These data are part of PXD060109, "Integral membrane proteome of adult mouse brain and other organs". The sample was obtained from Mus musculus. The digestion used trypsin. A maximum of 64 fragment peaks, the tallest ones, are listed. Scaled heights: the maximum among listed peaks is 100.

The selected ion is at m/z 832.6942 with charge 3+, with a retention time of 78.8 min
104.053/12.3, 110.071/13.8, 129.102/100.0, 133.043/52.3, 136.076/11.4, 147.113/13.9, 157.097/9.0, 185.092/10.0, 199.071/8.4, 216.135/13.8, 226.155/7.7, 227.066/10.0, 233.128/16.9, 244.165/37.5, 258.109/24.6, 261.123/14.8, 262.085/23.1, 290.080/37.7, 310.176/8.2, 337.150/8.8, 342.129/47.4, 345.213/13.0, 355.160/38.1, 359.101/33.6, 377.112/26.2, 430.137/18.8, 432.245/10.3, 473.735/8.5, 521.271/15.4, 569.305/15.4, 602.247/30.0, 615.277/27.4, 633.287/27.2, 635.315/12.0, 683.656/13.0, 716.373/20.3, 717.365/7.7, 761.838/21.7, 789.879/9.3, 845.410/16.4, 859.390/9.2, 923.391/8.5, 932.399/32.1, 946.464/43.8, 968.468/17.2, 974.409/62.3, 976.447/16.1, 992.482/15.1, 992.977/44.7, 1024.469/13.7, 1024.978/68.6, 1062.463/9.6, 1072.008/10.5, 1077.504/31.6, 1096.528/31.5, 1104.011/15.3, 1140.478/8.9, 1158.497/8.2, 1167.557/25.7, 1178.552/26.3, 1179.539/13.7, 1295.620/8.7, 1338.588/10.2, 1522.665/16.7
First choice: [Formyl]-ESKPYPEDPSC[Carbamidomethyl]TMTEFHSTPK, uncertain, 45% or ES[Formyl]KPYPEDPSC[Carbamidomethyl]TMTEFHSTPK, uncertain, 40%
Protein: Aminopeptidase N (Anpep, P97449)
Organism: Mus musculus
Measured neutral mass: 2495.061 Da
Marked peaks for the leading candidate: [(104.053, "immonium M"), (110.071, "immonium H"), (129.102, "y(1)-18"), (133.043, "immonium C(cam)"), (136.076, "immonium Y"), (147.113, "y(1)"), (157.097, "internal PS-28"), (185.092, "internal PS"), (216.135, "internal SK"), (226.155, "y(2)-18"), (227.066, "b(2)-18"), (233.128, "internal PY-28"), (244.165, "y(2)"), (261.123, "internal PY"), (262.085, "internal C[Carbamidomethyl]T"), (342.129, "internal PED"), (345.213, "y(3)"), (355.160, "b(3)-18"), (432.245, "y(4)"), (473.735, "y(8)^2"), (569.305, "y(5)"), (602.247, "internal PYPED"), (615.277, "b(5)-18"), (633.287, "b(5)"), (716.373, "y(6)"), (761.838, "y(13)^2"), (845.410, "y(7)"), (859.390, "b(7)"), (923.391, "y(16)-18^2"), (932.399, "y(16)^2"), (946.464, "y(8)"), (974.409, "b(8)"), (1062.463, "y(18)^2"), (1077.504, "y(9)"), (1140.478, "b(10)-18"), (1158.497, "b(10)"), (1178.552, "y(10)"), (1338.588, "y(11)"), (1522.665, "y(13)")]